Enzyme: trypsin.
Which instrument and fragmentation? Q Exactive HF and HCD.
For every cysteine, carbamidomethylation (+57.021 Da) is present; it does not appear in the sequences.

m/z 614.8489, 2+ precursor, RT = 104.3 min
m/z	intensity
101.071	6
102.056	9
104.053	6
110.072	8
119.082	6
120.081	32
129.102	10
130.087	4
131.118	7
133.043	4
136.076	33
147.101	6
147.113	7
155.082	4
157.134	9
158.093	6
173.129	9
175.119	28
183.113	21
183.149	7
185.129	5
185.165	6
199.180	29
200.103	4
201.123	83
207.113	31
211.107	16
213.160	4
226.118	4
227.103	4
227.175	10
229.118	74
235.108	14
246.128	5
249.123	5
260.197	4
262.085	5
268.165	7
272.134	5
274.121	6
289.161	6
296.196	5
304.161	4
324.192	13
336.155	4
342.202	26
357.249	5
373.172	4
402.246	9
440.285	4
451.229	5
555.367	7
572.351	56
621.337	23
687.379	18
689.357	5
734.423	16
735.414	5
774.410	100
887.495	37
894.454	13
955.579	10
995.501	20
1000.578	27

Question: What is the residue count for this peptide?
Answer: Its length is 11 residues.

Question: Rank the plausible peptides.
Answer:
- EVLISDGILNR - firm

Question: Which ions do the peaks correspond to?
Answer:
y7	774.41
a2	201.12
b2	229.12
y5	572.35
y8	887.50
LI-28 internal	199.18
y1	175.12
y9	1000.58
b3	342.20
y6	687.38
b2-18	211.11
b3-18	324.19
LI internal	227.18
y3	402.25
a1	102.06
VL-28 internal	185.17
y2	289.16
y1-17	158.09
y2-17	272.13
VL internal	213.16
ISDG internal	373.17

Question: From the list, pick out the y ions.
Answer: y1, y2, y3, y5, y6, y7, y8 and y9.

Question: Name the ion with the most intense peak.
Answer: At m/z 774.410: y7, corresponding to the last 7 residues (SDGILNR), charge 1+.

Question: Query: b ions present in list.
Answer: b2 and b3.

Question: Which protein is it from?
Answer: Intraflagellar transport protein component IFT52 (Q944U2), residues 131 to 141 (other genes whose proteins hold it: 1).